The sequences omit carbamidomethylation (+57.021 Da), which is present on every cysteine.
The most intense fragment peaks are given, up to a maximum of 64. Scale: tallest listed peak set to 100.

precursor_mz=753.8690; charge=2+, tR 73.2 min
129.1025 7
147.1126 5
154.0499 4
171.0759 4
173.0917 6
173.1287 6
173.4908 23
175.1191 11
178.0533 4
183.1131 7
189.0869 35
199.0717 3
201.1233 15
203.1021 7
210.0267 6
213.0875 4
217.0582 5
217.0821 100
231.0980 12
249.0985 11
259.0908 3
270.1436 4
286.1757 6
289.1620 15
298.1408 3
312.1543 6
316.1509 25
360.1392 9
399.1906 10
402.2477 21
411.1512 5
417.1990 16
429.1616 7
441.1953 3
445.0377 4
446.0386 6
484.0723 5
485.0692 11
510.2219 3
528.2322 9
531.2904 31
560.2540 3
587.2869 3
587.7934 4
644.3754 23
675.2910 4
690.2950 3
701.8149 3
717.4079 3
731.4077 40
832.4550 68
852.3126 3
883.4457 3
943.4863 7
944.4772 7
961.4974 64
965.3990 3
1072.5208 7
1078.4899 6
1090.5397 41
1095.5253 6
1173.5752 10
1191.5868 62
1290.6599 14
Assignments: {"175.1191": "y1", "289.1620": "y2", "402.2477": "y3", "531.2904": "y4", "644.3754": "y5", "731.4077": "y6", "832.4550": "y7", "961.4974": "y8", "1090.5397": "y9", "1191.5868": "y10", "1290.6599": "y11", "217.0821": "b2", "316.1509": "b3", "417.1990": "b4", "675.2910": "b6", "943.4863": "y8-H2O", "944.4772": "y8-NH3", "1072.5208": "y9-H2O", "1173.5752": "y10-H2O", "587.2869": "y10-H2O²⁺", "199.0717": "b2-H2O", "298.1408": "b3-H2O", "399.1906": "b4-H2O", "528.2322": "b5-H2O", "189.0869": "a2", "173.1287": "internal VT-CO", "183.1131": "internal VT-H2O", "201.1233": "internal VT", "203.1021": "internal TE-CO", "213.0875": "internal TE-H2O", "231.0980": "internal TE", "259.0908": "internal EE", "360.1392": "internal TEE", "587.7934": "y10-H2O²⁺ 13C"}
Candidate peptides:
1) SEVTEETSLEINR	almost certain
Mods: none; Molecular formula: C61H103N17O27; Monoisotopic mass: 1505.7209 Da; Error: +1.7 ppm; Cleavages seen: 11 of 12; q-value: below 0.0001; Source protein: Interferon-activable protein 205-A (Ifi205a, Q8CGE8); Precursor neutral mass: 1505.723 Da

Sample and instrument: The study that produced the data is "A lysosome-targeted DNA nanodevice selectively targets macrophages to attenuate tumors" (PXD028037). Species sampled: Mus musculus. Proteins were cut into peptides with trypsin. Measured on Orbitrap Fusion Lumos (HCD).